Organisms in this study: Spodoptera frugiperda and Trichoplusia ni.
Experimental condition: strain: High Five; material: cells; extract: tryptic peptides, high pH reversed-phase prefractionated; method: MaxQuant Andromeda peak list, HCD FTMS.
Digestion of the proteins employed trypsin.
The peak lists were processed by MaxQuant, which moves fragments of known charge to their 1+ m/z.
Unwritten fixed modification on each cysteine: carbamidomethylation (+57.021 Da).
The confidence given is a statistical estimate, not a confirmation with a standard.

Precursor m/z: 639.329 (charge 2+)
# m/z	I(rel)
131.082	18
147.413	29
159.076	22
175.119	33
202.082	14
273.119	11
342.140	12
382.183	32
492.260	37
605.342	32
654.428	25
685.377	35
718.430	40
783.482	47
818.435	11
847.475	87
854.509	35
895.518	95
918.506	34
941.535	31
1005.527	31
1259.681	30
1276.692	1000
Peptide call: SANSAELIM(+15.99)LGR
Assignment confidence: firm, 99%
Other possibilities: none
Modified residues: oxidation on M9 | Calculated mass: 1276.6445 Da | Cleavages seen: 8 of 11 | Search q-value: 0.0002 | Protein match: Solute carrier family 2, facilitated glucose transporter member 1-like (LOC113508985, A0A7E5X469) | Residues: 115-126 | Protein's organism: Trichoplusia ni | Measured neutral mass: 1276.643 Da | Residues whose order the peaks leave open: S1-A2, M9-G11
Marked peaks:
847.475 y7
718.430 y6
492.260 y4
854.509 y8-CH4SO
918.506 y8
175.119 y1
605.342 y5
941.535 y9-CH4SO
654.428 y6-CH4SO
159.076 b2
131.082 a2
342.140 b4-H2O
273.119 b3